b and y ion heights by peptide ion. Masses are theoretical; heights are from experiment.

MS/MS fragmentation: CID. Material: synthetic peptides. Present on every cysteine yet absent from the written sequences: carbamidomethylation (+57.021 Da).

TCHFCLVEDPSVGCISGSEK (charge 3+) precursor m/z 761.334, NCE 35
<peaks>
> 254.124 | 1 [y_5++]
> 262.086 | 1 [b_2]
> 276.155 | 1 [y_2]
> 363.187 | 2 [y_3]
> 390.681 | 1 [y_7++]
> 399.145 | 1 [b_3]
> 410.167 | 2 [b_6++]
> 419.192 | 1 [y_8++]
> 420.209 | 10 [y_4]
> 459.702 | 8 [b_7++]
> 468.726 | 4 [y_9++]
> 507.241 | 17 [y_5]
> 512.242 | 1 [y_10++]
> 524.223 | 8 [b_8++]
> 546.213 | 2 [b_4]
> 560.769 | 100 [y_11++]
> 581.736 | 38 [b_9++]
> 618.282 | 25 [y_12++]
> 620.325 | 9 [y_6]
> 630.263 | 6 [b_10++]
> 673.779 | 22 [b_11++]
> 682.804 | 9 [y_13++]
> 706.244 | 7 [b_5]
> 723.313 | 73 [b_12++]
> 732.338 | 9 [y_14++]
> 751.824 | 14 [b_13++]
> 780.356 | 17 [y_7]
> 788.880 | 2 [y_15++]
> 819.328 | 10 [b_6]
> 831.839 | 10 [b_14++]
> 837.377 | 92 [y_8]
> 888.381 | 21 [b_15++]
> 918.396 | 17 [b_7]
> 931.897 | 22 [b_16++]
> 936.445 | 14 [y_9]
> 942.429 | 1 [y_17++]
> 960.408 | 7 [b_17++]
> 1003.924 | 7 [b_18++]
> 1010.959 | 1 [y_18++]
> 1023.478 | 9 [y_10]
> 1047.439 | 18 [b_8]
> 1090.974 | 1 [y_19++]
> 1120.530 | 26 [y_11]
> 1162.466 | 44 [b_9]
> 1235.557 | 8 [y_12]
> 1259.518 | 1 [b_10]
> 1346.550 | 3 [b_11]
> 1364.600 | 4 [y_13]
> 1445.619 | 1 [b_12]
> 1463.668 | 1 [y_14]
> 1502.640 | 1 [b_13]
</peaks>

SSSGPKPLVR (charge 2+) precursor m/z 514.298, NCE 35
<peaks>
> 175.071 | 18 [b_2]
> 175.119 | 18 [y_1]
> 262.103 | 1 [b_3]
> 274.187 | 4 [y_2]
> 306.713 | 3 [y_5++]
> 319.125 | 1 [b_4]
> 321.166 | 1 [b_7++]
> 355.240 | 10 [y_6++]
> 377.708 | 1 [b_8++]
> 383.750 | 48 [y_7++]
> 387.271 | 2 [y_3]
> 416.178 | 2 [b_5]
> 427.243 | 100 [b_9++]
> 427.266 | 100 [y_8++]
> 470.782 | 25 [y_9++]
> 484.324 | 89 [y_4]
> 544.273 | 4 [b_6]
> 612.419 | 6 [y_5]
> 641.325 | 2 [b_7]
> 709.472 | 37 [y_6]
> 754.409 | 5 [b_8]
> 766.493 | 20 [y_7]
> 853.478 | 29 [b_9]
> 853.525 | 29 [y_8]
> 940.557 | 1 [y_9]
</peaks>

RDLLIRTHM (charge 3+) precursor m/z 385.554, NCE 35
<peaks>
> 144.062 | 1 [y_2++]
> 150.058 | 8 [y_1]
> 193.113 | 1 [b_3++]
> 194.586 | 1 [y_3++]
> 249.655 | 1 [b_4++]
> 272.135 | 10 [b_2]
> 272.637 | 10 [y_4++]
> 287.117 | 1 [y_2]
> 329.179 | 1 [y_5++]
> 384.248 | 1 [b_6++]
> 385.219 | 1 [b_3]
> 388.165 | 1 [y_3]
> 434.772 | 6 [b_7++]
> 442.263 | 6 [y_7++]
> 498.303 | 5 [b_4]
> 499.776 | 2 [y_8++]
> 503.301 | 100 [b_8++]
> 544.266 | 3 [y_4]
> 611.388 | 1 [b_5]
> 657.350 | 3 [y_5]
> 767.489 | 1 [b_6]
> 770.434 | 1 [y_6]
> 868.536 | 1 [b_7]
> 883.518 | 1 [y_7]
> 998.545 | 1 [y_8]
</peaks>

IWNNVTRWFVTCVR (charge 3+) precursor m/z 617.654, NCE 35
<peaks>
> 175.119 | 1 [y_1]
> 268.136 | 1 [y_4++]
> 274.187 | 2 [y_2]
> 300.171 | 11 [b_2]
> 317.671 | 3 [y_5++]
> 391.205 | 2 [y_6++]
> 414.214 | 2 [b_3]
> 434.218 | 8 [y_3]
> 442.741 | 3 [b_7++]
> 484.245 | 2 [y_7++]
> 528.257 | 4 [b_4]
> 535.266 | 37 [y_4]
> 562.295 | 10 [y_8++]
> 609.314 | 41 [b_9++]
> 612.819 | 10 [y_9++]
> 627.325 | 5 [b_5]
> 634.334 | 38 [y_5]
> 658.849 | 23 [b_10++]
> 662.353 | 9 [y_10++]
> 709.372 | 7 [b_11++]
> 719.375 | 13 [y_11++]
> 728.373 | 3 [b_6]
> 776.396 | 100 [y_12++]
> 781.403 | 9 [y_6]
> 789.388 | 3 [b_12++]
> 869.436 | 16 [y_13++]
> 884.474 | 5 [b_7]
> 967.482 | 6 [y_7]
> 1070.553 | 2 [b_8]
> 1217.621 | 1 [b_9]
> 1316.690 | 1 [b_10]
> 1417.738 | 1 [b_11]
</peaks>

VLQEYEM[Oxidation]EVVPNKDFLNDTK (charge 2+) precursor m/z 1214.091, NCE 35
<peaks>
> 341.218 | 1 [b_3]
> 363.187 | 1 [y_3]
> 470.261 | 1 [b_4]
> 477.230 | 2 [y_4]
> 590.314 | 2 [y_5]
> 596.304 | 1 [y_10++]
> 633.324 | 2 [b_5]
> 645.838 | 1 [y_11++]
> 695.372 | 1 [y_12++]
> 737.383 | 12 [y_6]
> 759.894 | 1 [y_13++]
> 762.367 | 3 [b_6]
> 788.390 | 1 [b_13++]
> 833.411 | 1 [y_14++]
> 852.410 | 6 [y_7]
> 897.933 | 1 [y_15++]
> 909.402 | 3 [b_7]
> 919.438 | 1 [b_15++]
> 975.979 | 2 [b_16++]
> 979.464 | 5 [y_16++]
> 980.505 | 4 [y_8]
> 1038.445 | 10 [b_8]
> 1043.985 | 5 [y_17++]
> 1094.548 | 2 [y_9]
> 1108.015 | 3 [y_18++]
> 1137.513 | 22 [b_9]
> 1141.038 | 1 [b_19++]
> 1164.557 | 1 [y_19++]
> 1191.600 | 100 [y_10]
> 1236.582 | 12 [b_10]
> 1290.669 | 26 [y_11]
> 1333.634 | 1 [b_11]
> 1389.737 | 8 [y_12]
> 1447.677 | 1 [b_12]
> 1518.780 | 4 [y_13]
> 1575.772 | 1 [b_13]
> 1665.815 | 4 [y_14]
> 1690.799 | 8 [b_14]
> 1794.858 | 2 [y_15]
> 1837.868 | 2 [b_15]
> 1950.952 | 2 [b_16]
> 1957.921 | 1 [y_16]
</peaks>

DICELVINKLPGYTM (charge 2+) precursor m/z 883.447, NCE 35
<peaks>
> 251.106 | 1 [y_2]
> 389.149 | 1 [b_3]
> 414.169 | 1 [y_3]
> 462.236 | 1 [y_8++]
> 471.191 | 1 [y_4]
> 518.192 | 1 [b_4]
> 543.287 | 1 [b_9++]
> 568.244 | 77 [y_5]
> 568.313 | 77 [y_10++]
> 631.276 | 5 [b_5]
> 648.355 | 1 [b_11++]
> 676.866 | 2 [b_12++]
> 681.328 | 7 [y_6]
> 689.376 | 1 [y_12++]
> 730.344 | 11 [b_6]
> 758.397 | 21 [b_13++]
> 769.391 | 2 [y_13++]
> 808.921 | 16 [b_14++]
> 809.423 | 14 [y_7]
> 843.428 | 9 [b_7]
> 923.466 | 9 [y_8]
> 957.471 | 4 [b_8]
> 1036.550 | 9 [y_9]
> 1085.566 | 7 [b_9]
> 1135.618 | 3 [y_10]
> 1198.650 | 100 [b_10]
> 1248.702 | 1 [y_11]
> 1295.703 | 1 [b_11]
> 1352.724 | 2 [b_12]
> 1377.745 | 1 [y_12]
> 1515.788 | 6 [b_13]
> 1537.775 | 1 [y_13]
> 1616.835 | 1 [b_14]
</peaks>

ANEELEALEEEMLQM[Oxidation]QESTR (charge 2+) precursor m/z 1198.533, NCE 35
<peaks>
> 363.199 | 11 [y_3]
> 444.173 | 1 [b_4]
> 492.241 | 17 [y_4]
> 557.257 | 5 [b_5]
> 620.300 | 26 [y_5]
> 686.299 | 8 [b_6]
> 699.305 | 1 [y_11++]
> 757.336 | 13 [b_7]
> 767.335 | 67 [y_6]
> 820.369 | 1 [y_13++]
> 855.887 | 2 [y_14++]
> 870.420 | 21 [b_8]
> 895.394 | 100 [y_7]
> 920.409 | 1 [y_15++]
> 976.951 | 3 [y_16++]
> 999.463 | 24 [b_9]
> 1008.478 | 74 [y_8]
> 1041.472 | 3 [y_17++]
> 1105.993 | 2 [y_18++]
> 1128.505 | 23 [b_10]
> 1139.518 | 52 [y_9]
> 1163.015 | 3 [y_19++]
> 1257.548 | 30 [b_11]
> 1268.561 | 40 [y_10]
> 1388.589 | 43 [b_12]
> 1397.604 | 49 [y_11]
> 1501.673 | 55 [b_13]
> 1526.646 | 56 [y_12]
> 1629.731 | 26 [b_14]
> 1639.730 | 26 [y_13]
> 1710.767 | 19 [y_14]
> 1776.767 | 21 [b_15]
> 1839.810 | 7 [y_15]
> 1904.825 | 10 [b_16]
> 1952.894 | 2 [y_16]
</peaks>